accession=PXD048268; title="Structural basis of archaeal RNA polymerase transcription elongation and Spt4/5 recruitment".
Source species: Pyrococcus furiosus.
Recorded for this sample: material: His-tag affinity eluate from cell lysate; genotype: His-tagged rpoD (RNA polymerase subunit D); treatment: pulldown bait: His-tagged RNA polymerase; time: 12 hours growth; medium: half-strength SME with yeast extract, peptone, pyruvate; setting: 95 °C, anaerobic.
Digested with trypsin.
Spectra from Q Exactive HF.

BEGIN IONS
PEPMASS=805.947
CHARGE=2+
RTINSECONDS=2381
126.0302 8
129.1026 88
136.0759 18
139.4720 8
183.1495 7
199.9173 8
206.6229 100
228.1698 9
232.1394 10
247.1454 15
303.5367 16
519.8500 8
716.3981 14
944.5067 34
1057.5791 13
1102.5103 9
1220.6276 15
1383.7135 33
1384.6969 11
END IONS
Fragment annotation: 232.1394 is y2 | 716.3981 is y6 | 944.5067 is y8 | 1057.5791 is y9 | 1383.7135 is y11 | 228.1698 is b2 | 136.0759 is imm. Y
Proposed peptides:
1) KVYYIEVLEIEGR | 0.90
Modifications: none; Formula: C75H119N17O22; Intensity explained: 31%; Cleavages seen: 5 of 12; Protein match: Probable tRNA pseudouridine synthase B (truB, Q7LWY0); Protein positions: 154-166